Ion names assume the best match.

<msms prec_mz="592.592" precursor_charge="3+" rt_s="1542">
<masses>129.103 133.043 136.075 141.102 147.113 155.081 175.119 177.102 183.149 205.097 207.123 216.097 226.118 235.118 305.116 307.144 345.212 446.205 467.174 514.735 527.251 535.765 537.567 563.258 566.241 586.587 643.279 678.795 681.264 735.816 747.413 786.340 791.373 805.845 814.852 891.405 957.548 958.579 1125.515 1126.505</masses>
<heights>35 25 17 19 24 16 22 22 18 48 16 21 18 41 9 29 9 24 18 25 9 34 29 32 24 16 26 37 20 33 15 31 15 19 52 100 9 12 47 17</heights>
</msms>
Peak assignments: 147.113 is y1, 307.144 is y2, 467.174 is y3, 566.241 is y4, 681.264 is y5, 891.405 is y7, 446.205 is y7(2+), 514.735 is y8(2+), 1125.515 is y9, 563.258 is y9(2+), 643.279 is y10(2+), 678.795 is y11(2+), 735.816 is y12(2+), 786.340 is y13(2+), 814.852 is y14(2+), 205.097 is b2, 129.103 is y1-18, 805.845 is y14-18(2+), 177.102 is a2, 586.587 is parent-18(3+), 207.123 is int(PH-28), 216.097 is int(TN), 235.118 is int(PH), 133.043 is immonium C(cam)
Candidate: FGTNAC[+57.0215]PHPLDVC[+57.0215]C[+57.0215]K, 99%
Modified residues: carbamidomethylation on C6, carbamidomethylation on C13 and carbamidomethylation on C14 | Molecular formula: C74H114N22O23S3 | Bonds covered: 13 of 14 | Species: Psylliodes chrysocephalus | Measured neutral mass: 1774.754 Da | Order not fixed by the main ion series: P9-L10

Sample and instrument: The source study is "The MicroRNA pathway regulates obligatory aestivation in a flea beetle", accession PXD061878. This sample is of Psylliodes chrysocephalus origin. Enzymatic digestion was performed using trypsin. Precursors were fragmented using HCD; instrument: Q Exactive.